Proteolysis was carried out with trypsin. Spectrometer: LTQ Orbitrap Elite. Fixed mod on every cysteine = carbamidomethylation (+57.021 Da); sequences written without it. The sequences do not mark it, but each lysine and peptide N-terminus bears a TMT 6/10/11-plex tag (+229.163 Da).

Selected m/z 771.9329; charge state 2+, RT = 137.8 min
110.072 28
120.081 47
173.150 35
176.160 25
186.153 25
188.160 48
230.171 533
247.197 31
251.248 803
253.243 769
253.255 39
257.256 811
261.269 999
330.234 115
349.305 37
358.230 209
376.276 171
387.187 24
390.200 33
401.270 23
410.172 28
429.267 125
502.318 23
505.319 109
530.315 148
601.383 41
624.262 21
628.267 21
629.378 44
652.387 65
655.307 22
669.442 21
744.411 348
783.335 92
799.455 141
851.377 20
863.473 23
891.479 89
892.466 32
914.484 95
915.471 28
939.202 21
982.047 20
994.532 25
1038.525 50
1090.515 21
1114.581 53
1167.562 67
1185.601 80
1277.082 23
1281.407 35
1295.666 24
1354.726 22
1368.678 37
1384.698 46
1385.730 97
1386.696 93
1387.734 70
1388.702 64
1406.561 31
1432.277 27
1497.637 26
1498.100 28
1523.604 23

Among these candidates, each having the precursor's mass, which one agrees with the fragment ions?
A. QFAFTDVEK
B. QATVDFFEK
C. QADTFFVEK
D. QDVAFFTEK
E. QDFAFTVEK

Option: B; peptide: QATVDFFEK.

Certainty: very high
Annotation:
m/z 376.28: y1
m/z 505.32: y2
m/z 652.39: y3
m/z 799.46: y4
m/z 914.48: y5
m/z 358.23: b1
m/z 429.27: b2
m/z 530.32: b3
m/z 629.38: b4
m/z 744.41: b5
m/z 891.48: b6
m/z 330.23: a1
m/z 401.27: a2
m/z 502.32: a3
m/z 601.38: a4
m/z 387.19: internal ATVD
m/z 410.17: internal DFF
m/z 120.08: imm(F)
m/z 230.17: whole tag